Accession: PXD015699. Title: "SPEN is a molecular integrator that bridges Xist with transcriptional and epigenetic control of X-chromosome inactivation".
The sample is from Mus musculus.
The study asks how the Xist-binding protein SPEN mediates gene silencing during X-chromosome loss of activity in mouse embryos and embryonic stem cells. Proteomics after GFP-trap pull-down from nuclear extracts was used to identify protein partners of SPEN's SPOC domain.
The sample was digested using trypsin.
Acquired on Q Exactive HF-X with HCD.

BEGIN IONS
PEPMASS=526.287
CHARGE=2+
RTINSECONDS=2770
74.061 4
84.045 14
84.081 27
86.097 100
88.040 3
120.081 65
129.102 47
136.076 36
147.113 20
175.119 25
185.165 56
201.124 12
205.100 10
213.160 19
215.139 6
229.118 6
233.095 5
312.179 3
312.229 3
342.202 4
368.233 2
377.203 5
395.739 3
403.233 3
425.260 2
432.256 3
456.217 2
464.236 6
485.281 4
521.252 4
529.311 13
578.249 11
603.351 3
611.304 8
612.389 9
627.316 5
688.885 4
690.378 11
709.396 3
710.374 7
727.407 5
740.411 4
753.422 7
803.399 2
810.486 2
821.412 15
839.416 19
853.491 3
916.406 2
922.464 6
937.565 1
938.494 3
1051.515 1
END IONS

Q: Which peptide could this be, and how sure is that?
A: LVEVFSTEK
P(correct): 99%

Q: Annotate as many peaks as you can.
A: 74.061 (Imm-T), 84.045 (Imm-E-H2O), 84.081 (Imm-K-NH3), 86.097 (Imm-L/I), 120.081 (Imm-F), 129.102 (y1-H2O), 147.113 (y1), 185.165 (a2), 201.124 (int VE-CO), 213.160 (b2), 229.118 (int VE), 342.202 (b3), 377.203 (y3), 464.236 (y4), 611.304 (y5), 710.374 (y6), 821.412 (y7-H2O), 839.416 (y7)